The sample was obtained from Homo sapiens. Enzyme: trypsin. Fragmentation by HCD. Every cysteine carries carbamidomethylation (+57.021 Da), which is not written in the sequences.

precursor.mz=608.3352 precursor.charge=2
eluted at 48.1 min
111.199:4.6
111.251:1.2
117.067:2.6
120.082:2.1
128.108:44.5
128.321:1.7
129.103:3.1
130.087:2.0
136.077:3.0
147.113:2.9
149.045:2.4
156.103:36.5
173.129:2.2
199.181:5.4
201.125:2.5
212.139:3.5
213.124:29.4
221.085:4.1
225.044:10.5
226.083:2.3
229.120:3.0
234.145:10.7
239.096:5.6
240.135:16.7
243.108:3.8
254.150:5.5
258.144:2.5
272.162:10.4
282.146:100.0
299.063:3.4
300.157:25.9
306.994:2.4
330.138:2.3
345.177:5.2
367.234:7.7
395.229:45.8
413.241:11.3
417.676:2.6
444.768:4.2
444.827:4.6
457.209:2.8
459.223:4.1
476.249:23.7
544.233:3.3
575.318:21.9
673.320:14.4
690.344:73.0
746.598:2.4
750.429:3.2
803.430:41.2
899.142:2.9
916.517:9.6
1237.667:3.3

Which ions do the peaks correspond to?
128.11 → a1
129.10 → y1-18
130.09 → y1-17
147.11 → y1
156.10 → b1
173.13 → int(SL-28)
201.13 → int(SL)
213.12 → b2
229.12 → int(ID)
234.15 → y2
240.14 → int(GSL-18)
243.11 → int(NQ)
258.14 → int(GSL)
272.16 → a3
282.15 → b3-18
300.16 → b3
345.18 → y3-17
395.23 → b4-18
413.24 → b4
457.21 → int(DVNQ)
459.22 → y4-17
476.25 → y4
575.32 → y5
673.32 → y6-17
690.34 → y6
803.43 → y7
916.52 → y8

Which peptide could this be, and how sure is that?
1. [+42.0106]-IGSLIDVNQSK (very high)

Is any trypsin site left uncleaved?
None present.